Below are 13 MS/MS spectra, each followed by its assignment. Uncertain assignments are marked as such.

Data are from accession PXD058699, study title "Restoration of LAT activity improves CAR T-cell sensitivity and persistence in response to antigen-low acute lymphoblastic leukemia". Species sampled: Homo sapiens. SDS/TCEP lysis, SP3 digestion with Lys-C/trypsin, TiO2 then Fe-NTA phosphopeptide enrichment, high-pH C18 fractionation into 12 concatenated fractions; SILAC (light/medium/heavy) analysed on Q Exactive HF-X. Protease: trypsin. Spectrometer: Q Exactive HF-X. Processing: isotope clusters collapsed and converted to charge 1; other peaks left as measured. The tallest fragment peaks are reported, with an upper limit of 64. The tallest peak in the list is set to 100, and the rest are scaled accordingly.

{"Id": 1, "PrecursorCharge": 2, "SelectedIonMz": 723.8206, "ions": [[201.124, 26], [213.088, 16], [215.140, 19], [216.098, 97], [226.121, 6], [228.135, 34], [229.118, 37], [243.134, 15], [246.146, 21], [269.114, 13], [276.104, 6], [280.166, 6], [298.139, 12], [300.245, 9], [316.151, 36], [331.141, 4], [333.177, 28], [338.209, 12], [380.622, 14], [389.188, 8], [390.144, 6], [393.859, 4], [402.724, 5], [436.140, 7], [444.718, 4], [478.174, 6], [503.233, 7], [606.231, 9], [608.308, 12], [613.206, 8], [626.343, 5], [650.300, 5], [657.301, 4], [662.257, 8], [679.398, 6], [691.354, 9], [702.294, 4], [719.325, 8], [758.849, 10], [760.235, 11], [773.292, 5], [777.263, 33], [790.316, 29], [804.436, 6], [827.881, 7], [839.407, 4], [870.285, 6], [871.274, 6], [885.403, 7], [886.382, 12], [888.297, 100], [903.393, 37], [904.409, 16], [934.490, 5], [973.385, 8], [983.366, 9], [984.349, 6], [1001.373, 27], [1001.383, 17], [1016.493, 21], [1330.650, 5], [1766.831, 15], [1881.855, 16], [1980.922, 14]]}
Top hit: S[Phospho]PSFNM[Oxidation]QLISQV (confidence 0.80); or SPS[Phospho]FNM[Oxidation]QLISQV (confidence 0.20)
Ions assigned for the leading candidate:
  228.14 y2-H2O
  229.12 y2-NH3
  246.15 y2
  316.15 y3-NH3
  333.18 y3
  389.19 internal-M[Oxidation]QL
  390.14 internal-NM[Oxidation]Q
  503.23 internal-NM[Oxidation]QL
  613.21 b5
  662.26 b6-H3PO4
  760.24 b6
  790.32 b7-H3PO4
  870.29 b7-H2O
  871.27 b7-NH3
  888.30 b7
  973.39 a8
  983.37 b8-H2O
  984.35 b8-NH3
  1001.38 b8
  1016.49 b9-H3PO4

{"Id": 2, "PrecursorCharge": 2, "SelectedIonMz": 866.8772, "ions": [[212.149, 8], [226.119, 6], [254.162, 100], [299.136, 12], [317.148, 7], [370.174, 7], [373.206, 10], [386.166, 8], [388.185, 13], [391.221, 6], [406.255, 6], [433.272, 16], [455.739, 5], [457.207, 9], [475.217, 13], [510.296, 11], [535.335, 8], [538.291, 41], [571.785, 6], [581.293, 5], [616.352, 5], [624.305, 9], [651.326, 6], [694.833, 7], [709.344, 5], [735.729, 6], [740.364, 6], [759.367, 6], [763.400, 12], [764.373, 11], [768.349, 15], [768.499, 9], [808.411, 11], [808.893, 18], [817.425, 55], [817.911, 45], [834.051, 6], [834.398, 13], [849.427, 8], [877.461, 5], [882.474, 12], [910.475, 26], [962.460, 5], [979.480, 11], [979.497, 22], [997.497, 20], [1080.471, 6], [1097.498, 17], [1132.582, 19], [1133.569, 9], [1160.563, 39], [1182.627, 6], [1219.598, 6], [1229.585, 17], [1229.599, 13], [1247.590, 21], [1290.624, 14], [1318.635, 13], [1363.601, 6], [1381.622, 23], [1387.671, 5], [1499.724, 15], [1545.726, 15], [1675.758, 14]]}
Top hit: RPHFPQFSYSASGT[Phospho]A (confidence 0.55); or RPHFPQFSYSAS[Phospho]GTA (confidence 0.45)
Ions assigned for the leading candidate:
  226.12 internal-PQ
  254.16 b2
  317.15 y4-H3PO4
  373.21 b3-H2O
  388.19 y5-H3PO4
  391.22 b3
  455.74 b7 2+
  475.22 y6-H3PO4
  510.30 a4
  538.29 b4
  571.79 b9-H2O 2+
  624.31 b10 2+
  694.83 b12-NH3 2+
  763.40 b6
  882.47 a7
  910.48 b7
  979.50 b8-H2O
  997.50 b8
  1097.50 y11-H3PO4
  1160.56 b9
  1219.60 a10
  1229.59 b10-H2O
  1247.59 b10
  1318.64 b11
  1381.62 y13-H3PO4
  1387.67 b12-H2O
  1545.73 b14-H3PO4

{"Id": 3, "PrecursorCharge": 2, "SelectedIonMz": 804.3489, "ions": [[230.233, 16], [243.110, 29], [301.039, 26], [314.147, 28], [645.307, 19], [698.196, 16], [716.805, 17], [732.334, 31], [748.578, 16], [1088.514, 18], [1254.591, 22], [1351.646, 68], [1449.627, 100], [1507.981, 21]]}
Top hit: ASPPS[Phospho]GLWSPAYASH (confidence 0.90); or ASPPSGLWS[Phospho]PAYASH (confidence 0.05)
Ions assigned for the leading candidate:
  243.11 y2
  314.15 y3
  645.31 y6
  732.33 y7
  1088.51 y10
  1254.59 y12-H3PO4
  1351.65 y13-H3PO4
  1449.63 y13

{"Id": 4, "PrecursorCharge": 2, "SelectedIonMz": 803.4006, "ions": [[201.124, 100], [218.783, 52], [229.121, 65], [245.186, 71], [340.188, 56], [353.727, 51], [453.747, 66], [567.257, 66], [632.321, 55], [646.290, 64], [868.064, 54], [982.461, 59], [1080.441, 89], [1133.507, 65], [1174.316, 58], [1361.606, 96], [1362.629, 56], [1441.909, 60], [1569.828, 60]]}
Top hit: APIAS[Phospho]IHSFELDLL (confidence 0.40); or APIASIHS[Phospho]FELDLL (confidence 0.20); or none of these (confidence 0.40)
Ions assigned for the leading candidate:
  245.19 y2
  453.75 b9-H3PO4 2+
  567.26 b10 2+
  632.32 b12-H3PO4 2+
  1133.51 b10
  1361.61 b12

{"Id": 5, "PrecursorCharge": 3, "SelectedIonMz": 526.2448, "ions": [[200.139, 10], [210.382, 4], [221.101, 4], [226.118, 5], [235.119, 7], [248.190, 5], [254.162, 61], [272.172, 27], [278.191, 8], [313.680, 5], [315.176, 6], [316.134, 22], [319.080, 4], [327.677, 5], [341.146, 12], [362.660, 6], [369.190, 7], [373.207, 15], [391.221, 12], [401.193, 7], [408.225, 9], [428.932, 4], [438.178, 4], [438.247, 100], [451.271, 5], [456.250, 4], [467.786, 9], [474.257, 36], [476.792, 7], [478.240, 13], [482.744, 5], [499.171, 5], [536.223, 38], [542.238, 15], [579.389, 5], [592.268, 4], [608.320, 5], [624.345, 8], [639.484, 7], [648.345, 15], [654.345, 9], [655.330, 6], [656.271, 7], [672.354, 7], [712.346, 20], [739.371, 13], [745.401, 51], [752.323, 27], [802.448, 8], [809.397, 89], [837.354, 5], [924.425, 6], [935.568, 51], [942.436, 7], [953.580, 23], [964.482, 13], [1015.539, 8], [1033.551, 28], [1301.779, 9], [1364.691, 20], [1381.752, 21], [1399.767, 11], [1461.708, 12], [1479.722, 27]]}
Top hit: AKPAM[Oxidation]PQDSVPS[Phospho]PR (confidence 0.99)
Ions assigned:
  200.14 b2
  254.16 y2-H2O
  272.17 y2
  316.13 internal-PAM[Oxidation]
  341.15 internal-PQD
  438.25 y4-H3PO4
  482.74 y9-H3PO4 2+
  536.22 y4
  624.35 y6-H3PO4
  656.27 internal-PAM[Oxidation]PQD
  739.37 y7-H3PO4
  837.35 y7
  924.43 b9-H2O
  942.44 b9
  964.48 y9-H3PO4

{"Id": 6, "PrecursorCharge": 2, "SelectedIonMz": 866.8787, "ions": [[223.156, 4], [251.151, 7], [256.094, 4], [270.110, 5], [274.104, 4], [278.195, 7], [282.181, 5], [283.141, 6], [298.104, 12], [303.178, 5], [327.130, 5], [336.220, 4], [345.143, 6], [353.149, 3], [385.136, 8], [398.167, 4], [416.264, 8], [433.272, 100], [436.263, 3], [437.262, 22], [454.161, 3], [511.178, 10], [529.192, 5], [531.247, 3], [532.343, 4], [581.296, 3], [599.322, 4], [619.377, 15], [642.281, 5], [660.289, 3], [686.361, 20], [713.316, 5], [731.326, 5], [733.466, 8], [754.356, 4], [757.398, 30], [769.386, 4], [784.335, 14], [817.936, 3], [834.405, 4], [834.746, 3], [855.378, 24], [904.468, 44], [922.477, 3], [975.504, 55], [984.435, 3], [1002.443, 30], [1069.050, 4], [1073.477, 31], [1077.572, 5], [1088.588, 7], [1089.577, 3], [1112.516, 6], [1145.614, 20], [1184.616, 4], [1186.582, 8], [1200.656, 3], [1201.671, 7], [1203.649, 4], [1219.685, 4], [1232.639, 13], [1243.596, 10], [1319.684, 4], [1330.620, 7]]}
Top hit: EADSSGLAFASNS[Phospho]LQR (confidence 0.95); or EADSSGLAFAS[Phospho]NSLQR (confidence 0.05)
Ions assigned for the leading candidate:
  256.09 internal-ADS-H2O
  274.10 internal-ADS
  298.10 b3-H2O
  303.18 y2
  385.14 b4-H2O
  416.26 y3
  529.19 b6-H2O
  599.32 y5-H3PO4
  642.28 b7-H2O
  660.29 b7
  686.36 y6-H3PO4
  713.32 b8-H2O
  731.33 b8
  757.40 y7-H3PO4
  784.34 y6
  855.38 y7
  904.47 y8-H3PO4
  975.50 y9-H3PO4
  984.44 y8-H2O
  1002.44 y8
  1073.48 y9
  1088.59 y10-H3PO4
  1145.61 y11-H3PO4
  1186.58 y10
  1232.64 y12-H3PO4
  1243.60 y11
  1319.68 y13-H3PO4
  1330.62 y12

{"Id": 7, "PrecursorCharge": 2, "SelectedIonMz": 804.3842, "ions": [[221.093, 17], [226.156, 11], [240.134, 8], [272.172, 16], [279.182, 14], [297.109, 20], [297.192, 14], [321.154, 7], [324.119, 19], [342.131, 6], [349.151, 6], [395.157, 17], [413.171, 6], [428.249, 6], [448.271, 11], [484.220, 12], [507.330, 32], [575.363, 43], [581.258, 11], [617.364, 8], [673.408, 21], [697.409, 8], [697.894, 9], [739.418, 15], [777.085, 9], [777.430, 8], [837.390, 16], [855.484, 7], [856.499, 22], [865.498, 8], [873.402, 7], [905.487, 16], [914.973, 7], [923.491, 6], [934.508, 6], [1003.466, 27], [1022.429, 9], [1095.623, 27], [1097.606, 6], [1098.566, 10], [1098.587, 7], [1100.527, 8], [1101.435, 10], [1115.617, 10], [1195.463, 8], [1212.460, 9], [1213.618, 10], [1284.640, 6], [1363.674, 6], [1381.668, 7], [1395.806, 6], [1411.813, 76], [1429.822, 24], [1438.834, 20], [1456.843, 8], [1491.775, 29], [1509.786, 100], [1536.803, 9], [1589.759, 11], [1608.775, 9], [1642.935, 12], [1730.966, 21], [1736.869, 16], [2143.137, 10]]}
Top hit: KPAPLPS[Phospho]PGLNS[Phospho]AAK (confidence 0.90)
Ions assigned:
  226.16 b2
  279.18 b3-H2O
  297.19 b3
  507.33 b5
  673.41 b7-H3PO4
  739.42 y8-H3PO4
  837.39 y8
  1003.47 y10-H3PO4
  1101.44 y10
  1213.62 y12-H3PO4
  1284.64 y13-H3PO4
  1363.67 b14-H3PO4
  1381.67 y14-H3PO4

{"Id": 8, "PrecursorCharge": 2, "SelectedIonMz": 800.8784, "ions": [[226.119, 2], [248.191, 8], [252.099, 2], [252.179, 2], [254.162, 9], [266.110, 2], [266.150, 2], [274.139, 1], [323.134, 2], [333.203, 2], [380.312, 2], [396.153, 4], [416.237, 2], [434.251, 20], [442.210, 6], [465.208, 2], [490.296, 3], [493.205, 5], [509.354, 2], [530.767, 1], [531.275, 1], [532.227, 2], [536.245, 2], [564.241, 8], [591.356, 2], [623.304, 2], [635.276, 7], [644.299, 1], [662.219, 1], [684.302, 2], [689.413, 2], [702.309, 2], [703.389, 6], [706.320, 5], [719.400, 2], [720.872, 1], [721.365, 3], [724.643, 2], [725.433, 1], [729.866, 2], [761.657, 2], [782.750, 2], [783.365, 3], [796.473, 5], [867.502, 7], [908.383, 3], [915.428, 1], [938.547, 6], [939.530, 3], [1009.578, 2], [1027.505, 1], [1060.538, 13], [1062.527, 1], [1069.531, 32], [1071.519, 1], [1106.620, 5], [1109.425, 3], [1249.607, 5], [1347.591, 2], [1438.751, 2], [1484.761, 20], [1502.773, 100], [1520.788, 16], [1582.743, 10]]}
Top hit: RPPT[Phospho]PGPDTSVSGPR (confidence 0.60); or none of these (confidence 0.40)
Ions assigned:
  254.16 b2
  333.20 b3-H2O
  434.25 b4-H3PO4
  532.23 b4
  783.37 b7
  1069.53 y11
  1249.61 y13-H3PO4
  1347.59 y13

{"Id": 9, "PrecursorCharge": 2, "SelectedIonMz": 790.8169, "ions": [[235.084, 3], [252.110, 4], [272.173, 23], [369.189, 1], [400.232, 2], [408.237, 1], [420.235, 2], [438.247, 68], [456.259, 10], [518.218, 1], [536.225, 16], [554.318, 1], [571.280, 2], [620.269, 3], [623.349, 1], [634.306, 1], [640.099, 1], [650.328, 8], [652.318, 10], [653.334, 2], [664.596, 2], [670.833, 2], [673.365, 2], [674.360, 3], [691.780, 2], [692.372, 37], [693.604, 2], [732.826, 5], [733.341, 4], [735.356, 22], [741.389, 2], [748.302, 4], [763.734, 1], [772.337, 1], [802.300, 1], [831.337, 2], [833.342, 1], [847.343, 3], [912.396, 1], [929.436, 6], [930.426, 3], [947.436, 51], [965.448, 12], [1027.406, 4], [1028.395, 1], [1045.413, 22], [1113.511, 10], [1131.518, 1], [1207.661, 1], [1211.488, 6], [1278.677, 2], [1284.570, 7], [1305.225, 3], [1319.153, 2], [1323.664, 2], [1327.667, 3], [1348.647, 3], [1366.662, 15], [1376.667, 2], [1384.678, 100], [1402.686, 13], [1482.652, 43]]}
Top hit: KDRHDT[Phospho]PDPS[Phospho]PR (confidence 0.95)
Ions assigned:
  272.17 y2
  400.23 b3
  438.25 y4-H3PO4
  518.22 y4-H2O
  536.23 y4
  620.27 y10-H3PO4 2+
  634.31 b5-H2O
  650.33 y6-H3PO4
  652.32 b5
  735.36 b6-H3PO4
  748.30 y6
  831.34 y7-H3PO4
  947.44 b8-H3PO4
  1027.41 b8-H2O
  1028.40 b8-NH3
  1045.41 b8
  1211.49 b10-H3PO4

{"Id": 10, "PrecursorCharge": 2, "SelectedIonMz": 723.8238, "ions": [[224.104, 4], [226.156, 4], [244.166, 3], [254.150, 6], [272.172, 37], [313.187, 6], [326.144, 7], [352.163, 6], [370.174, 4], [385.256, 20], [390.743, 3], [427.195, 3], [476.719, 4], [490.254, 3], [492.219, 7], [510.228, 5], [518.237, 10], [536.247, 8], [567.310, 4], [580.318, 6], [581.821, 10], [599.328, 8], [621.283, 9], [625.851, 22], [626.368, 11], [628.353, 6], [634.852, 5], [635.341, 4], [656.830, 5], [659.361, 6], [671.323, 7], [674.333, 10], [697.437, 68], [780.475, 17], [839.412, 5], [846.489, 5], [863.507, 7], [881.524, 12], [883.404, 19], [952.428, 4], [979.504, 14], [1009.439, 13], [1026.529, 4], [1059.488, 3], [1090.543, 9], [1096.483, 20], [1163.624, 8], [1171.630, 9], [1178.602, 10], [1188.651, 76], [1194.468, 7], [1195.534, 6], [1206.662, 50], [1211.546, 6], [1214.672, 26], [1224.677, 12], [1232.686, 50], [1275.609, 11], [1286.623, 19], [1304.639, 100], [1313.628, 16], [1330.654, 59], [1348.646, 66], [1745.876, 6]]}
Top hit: TS[Phospho]AQTT[Phospho]PSKIPR (confidence 0.50); or T[Phospho]SAQTT[Phospho]PSKIPR (confidence 0.45)
Ions assigned for the leading candidate:
  272.17 y2
  313.19 internal-PSK
  370.17 b4-H3PO4
  385.26 y3
  390.74 y7-H3PO4 2+
  490.25 y8 2+
  697.44 y6
  780.48 y7-H3PO4
  881.52 y8-H3PO4
  979.50 y8
  1090.54 y9-NH3
  1178.60 y10

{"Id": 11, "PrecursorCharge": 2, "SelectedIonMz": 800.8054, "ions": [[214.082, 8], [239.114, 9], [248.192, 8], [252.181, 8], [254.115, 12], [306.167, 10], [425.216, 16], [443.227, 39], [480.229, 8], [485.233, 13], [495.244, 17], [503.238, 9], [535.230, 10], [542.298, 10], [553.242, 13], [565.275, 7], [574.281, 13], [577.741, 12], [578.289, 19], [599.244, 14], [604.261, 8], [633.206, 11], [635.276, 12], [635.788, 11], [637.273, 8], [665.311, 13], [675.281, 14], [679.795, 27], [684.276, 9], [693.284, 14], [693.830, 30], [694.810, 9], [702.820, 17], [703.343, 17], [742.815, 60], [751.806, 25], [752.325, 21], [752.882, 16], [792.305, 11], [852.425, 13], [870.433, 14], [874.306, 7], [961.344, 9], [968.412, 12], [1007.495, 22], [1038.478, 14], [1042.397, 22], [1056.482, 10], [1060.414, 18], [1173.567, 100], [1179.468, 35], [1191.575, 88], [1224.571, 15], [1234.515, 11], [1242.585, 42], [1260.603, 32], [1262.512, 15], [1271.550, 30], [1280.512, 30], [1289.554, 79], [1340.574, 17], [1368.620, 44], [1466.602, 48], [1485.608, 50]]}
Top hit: GSS[Phospho]PSHS[Phospho]ATSVHTSV (confidence 0.75); or GSS[Phospho]PSHSAT[Phospho]SVHTSV (confidence 0.15); or GSS[Phospho]PSHSATS[Phospho]VHTSV (confidence 0.05)
Ions assigned for the leading candidate:
  214.08 b3-H3PO4
  306.17 y3
  425.22 y4-H2O
  443.23 y4
  535.23 b6-H3PO4
  542.30 y5
  553.24 y10 2+
  599.24 b12-H3PO4 2+
  633.21 b6
  679.80 y13-H3PO4 2+
  693.28 b14-H3PO4 2+
  870.43 y9-H3PO4
  874.31 b9-H3PO4
  961.34 b10-H3PO4
  968.41 y9
  1007.50 y10-H3PO4
  1060.41 b11-H3PO4
  1191.58 y12-H3PO4
  1271.55 y12-H2O
  1289.55 y12

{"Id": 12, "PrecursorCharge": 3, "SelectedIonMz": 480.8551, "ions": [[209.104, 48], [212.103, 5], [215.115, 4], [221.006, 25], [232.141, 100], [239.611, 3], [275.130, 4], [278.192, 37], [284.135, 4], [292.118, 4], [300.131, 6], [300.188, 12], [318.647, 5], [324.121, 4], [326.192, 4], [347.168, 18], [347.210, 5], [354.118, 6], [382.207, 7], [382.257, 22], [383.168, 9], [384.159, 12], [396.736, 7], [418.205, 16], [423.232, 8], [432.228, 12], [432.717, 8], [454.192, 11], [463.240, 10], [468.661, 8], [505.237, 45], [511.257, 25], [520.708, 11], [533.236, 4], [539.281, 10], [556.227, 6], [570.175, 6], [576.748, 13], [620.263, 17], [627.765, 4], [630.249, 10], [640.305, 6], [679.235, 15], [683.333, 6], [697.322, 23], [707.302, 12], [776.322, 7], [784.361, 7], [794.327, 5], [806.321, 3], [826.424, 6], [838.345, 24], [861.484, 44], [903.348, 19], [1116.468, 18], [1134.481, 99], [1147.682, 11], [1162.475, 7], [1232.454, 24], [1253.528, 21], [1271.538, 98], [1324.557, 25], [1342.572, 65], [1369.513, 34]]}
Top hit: AHS[Phospho]RDSSDSADGR (confidence 0.98)
Ions assigned:
  209.10 b2
  215.12 y2-NH3
  232.14 y2
  275.13 b5-H3PO4 2+
  318.65 b6-H3PO4 2+
  324.12 b5 2+
  347.17 y3
  418.21 y4
  468.66 b8 2+
  505.24 y5
  533.24 y10 2+
  556.23 b11-H3PO4 2+
  620.26 y6
  707.30 y7
  776.32 y8-H2O
  794.33 y8
  838.35 b8-H3PO4
  1134.48 y11-H3PO4
  1232.45 y11
  1271.54 y12-H3PO4
  1369.51 y12

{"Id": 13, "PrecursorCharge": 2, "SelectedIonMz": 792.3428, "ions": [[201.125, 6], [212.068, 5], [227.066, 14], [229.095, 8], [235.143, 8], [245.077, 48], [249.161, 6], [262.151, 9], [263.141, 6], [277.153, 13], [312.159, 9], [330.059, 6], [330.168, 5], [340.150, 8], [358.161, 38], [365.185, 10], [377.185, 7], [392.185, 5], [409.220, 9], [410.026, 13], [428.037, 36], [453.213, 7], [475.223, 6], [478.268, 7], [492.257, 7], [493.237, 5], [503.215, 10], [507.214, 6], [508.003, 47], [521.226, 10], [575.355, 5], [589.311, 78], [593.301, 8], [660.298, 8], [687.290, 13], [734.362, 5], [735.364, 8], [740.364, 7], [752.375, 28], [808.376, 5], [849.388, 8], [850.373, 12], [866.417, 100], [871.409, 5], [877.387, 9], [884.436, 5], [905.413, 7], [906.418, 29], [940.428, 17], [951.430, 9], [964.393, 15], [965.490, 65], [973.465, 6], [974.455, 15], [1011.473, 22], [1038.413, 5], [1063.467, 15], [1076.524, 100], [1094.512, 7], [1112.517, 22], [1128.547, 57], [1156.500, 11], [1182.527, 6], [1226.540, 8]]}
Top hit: EDIYVNYPT[Phospho]FSR (confidence 0.98)
Ions assigned:
  227.07 b2-H2O
  235.14 internal-YV-CO
  245.08 b2
  249.16 internal-IY-CO
  262.15 y2
  263.14 internal-YV
  277.15 internal-IY
  330.17 a3
  340.15 b3-H2O
  358.16 b3
  377.19 internal-YVN
  392.19 internal-DIY
  409.22 y3
  492.26 y4-H3PO4
  503.22 b4-H2O
  521.23 b4
  589.31 y5-H3PO4
  687.29 y5
  752.38 y6-H3PO4
  866.42 y7-H3PO4
  964.39 y7
  965.49 y8-H3PO4
  1063.47 y8
  1128.55 y9-H3PO4
  1226.54 y9